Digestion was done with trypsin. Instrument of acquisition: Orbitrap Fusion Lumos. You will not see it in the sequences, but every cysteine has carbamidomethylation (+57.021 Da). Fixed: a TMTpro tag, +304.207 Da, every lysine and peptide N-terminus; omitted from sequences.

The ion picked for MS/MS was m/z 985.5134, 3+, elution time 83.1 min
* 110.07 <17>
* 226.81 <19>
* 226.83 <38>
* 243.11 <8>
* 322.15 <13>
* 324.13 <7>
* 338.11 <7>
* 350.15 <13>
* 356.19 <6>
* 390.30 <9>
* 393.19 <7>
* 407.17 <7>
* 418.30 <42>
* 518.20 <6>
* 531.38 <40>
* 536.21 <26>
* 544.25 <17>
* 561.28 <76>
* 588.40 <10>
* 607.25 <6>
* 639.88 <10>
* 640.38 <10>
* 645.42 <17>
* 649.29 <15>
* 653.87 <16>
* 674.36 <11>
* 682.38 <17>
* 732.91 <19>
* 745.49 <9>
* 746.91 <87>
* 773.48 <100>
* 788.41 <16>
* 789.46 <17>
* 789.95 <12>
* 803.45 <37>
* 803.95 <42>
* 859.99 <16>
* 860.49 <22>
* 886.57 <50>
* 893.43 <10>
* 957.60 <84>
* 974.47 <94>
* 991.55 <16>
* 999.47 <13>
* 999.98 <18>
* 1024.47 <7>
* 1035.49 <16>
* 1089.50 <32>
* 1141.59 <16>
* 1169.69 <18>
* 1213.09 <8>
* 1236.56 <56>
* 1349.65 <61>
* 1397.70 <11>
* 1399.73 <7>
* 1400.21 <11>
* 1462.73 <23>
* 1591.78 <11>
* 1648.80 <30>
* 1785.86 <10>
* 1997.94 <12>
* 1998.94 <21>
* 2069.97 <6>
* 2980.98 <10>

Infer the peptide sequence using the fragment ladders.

The precursor at m/z 985.5134, charge 3+, has a neutral mass of 2953.518 Da.

y series (read from the C-terminus; start 19.018, water plus a proton):
y 393.19: +374.17 = a gap (residues unknown)
y 561.28: +168.09 = a gap that may be A + P (this step gives no order)
y 674.36: +113.08 = L/I
y 788.41: +114.05 = N
y 974.47: +186.06 = a gap that may be W, or A + D, or E + G (this step gives no order)
y 1089.50: +115.03 = D
y 1236.56: +147.06 = F
y 1349.65: +113.09 = L/I
y 1462.73: +113.08 = L/I
y 1591.78: +129.05 = E
y 1648.80: +57.02 = G
y 1785.86: +137.06 = H
y 1997.94: +212.08 = a gap that may be D + P (this step gives no order)
Mass difference, last y ion to MH+: 956.59 = a gap (residues unknown)

b ladder, starting at 1.007 for a proton, read from the N-terminus:
b1 418.30: +417.29 = L/I with the terminal +304.21
b2 531.38: +113.08 = L/I
b3 588.40: +57.02 = G
b4 645.42: +57.02 = G
b5 773.48: +128.06 = Q
b6 886.57: +113.09 = L/I
b7 957.60: +71.03 = A
b9 1169.69: +212.09 = a gap that may be D + P (this step gives no order)

These steps get as far as LLGGQLA[212.09]HGELLFD[186.06]NL[168.09][374.17], leaving the gaps open. I and L are not distinguished.

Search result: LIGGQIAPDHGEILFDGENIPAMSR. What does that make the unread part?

PD weighs 212.080, for the gap of 212.09.
GE weighs 186.064, for the gap of 186.06.
PA weighs 168.090, for the gap of 168.09.
MSR weighs 374.174, for the gap of 374.17.
Its calculated mass is 2953.529 Da, and the precursor gives 2953.518.

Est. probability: 0.99
Ions assigned: y3 = 393.19, y5 = 561.28, y6 = 674.36, y7 = 788.41, y9 = 974.47, y10 = 1089.50, y11 = 1236.56, y12 = 1349.65, y13 = 1462.73, y14 = 1591.78, y15 = 1648.80, y16 = 1785.86, y16++ = 893.43, y18 = 1997.94, y18++ = 999.47, b1 = 418.30, b2 = 531.38, b3 = 588.40, b4 = 645.42, b5 = 773.48, b6 = 886.57, b7 = 957.60, b9 = 1169.69, b10++ = 653.87, b11++ = 682.38, b12++ = 746.91, b13++ = 803.45, b14++ = 859.99, y5-NH3 = 544.25, a1 = 390.30, a5 = 745.49, int GGQ = 243.11, int HGE = 324.13, int PDH = 350.15, int IGGQ = 356.19, int PDHG = 407.17, int PDHGE = 536.21, int PDHGEI = 649.29, Imm-H = 110.07, b13++ 13C = 803.95, b14++ 13C = 860.49, y18++ 13C = 999.98, y18 13C = 1998.94